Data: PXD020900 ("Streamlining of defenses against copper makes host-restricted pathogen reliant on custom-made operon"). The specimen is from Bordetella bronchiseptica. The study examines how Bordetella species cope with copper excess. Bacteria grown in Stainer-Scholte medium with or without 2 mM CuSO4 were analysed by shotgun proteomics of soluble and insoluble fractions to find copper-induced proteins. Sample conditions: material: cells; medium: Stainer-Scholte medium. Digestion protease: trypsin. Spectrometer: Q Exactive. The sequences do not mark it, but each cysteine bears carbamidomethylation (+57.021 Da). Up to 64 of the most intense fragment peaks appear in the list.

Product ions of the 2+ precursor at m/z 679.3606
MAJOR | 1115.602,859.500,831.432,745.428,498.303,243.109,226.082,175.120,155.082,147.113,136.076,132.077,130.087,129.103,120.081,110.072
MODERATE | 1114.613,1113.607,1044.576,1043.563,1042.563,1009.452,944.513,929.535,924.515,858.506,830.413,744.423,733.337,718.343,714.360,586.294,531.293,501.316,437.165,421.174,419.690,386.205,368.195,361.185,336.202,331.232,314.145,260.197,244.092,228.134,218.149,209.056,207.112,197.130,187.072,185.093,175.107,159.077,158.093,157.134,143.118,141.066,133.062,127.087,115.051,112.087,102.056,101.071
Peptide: GEGGILLNKDGER
Est. probability: 99%
Elemental formula: C56H96N18O21; Theoretical neutral mass: 1356.6997 Da; Precursor error: +5.1 ppm; Intensity explained: 21%; Backbone bonds with an ion: 7 of 12; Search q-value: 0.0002; Residues whose order the peaks leave open: G1-E2, G4-I5, N8-D10, G11-E12
Marked peaks: immonium E at 102.056, immonium R-NH3 at 112.087, y1-NH3 at 158.093, a2 at 159.077, y1 at 175.120, b2 at 187.072, b3-H2O at 226.082, b3 at 244.092, y3 at 361.185, y5-H2O at 586.294, y6 at 718.343, y7 at 831.432, y8 at 944.513, y10 at 1114.613